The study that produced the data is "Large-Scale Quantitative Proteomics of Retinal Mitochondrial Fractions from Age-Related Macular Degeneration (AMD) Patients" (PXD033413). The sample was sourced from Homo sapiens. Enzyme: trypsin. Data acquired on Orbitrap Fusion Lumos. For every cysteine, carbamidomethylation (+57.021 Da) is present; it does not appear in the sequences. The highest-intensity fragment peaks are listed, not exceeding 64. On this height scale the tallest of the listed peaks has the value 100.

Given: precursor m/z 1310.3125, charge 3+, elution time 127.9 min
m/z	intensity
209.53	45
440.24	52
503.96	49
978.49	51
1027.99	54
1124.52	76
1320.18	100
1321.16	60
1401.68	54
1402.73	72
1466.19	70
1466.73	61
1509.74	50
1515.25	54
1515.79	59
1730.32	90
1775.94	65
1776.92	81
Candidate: unassigned
Observed mass: 3927.916 Da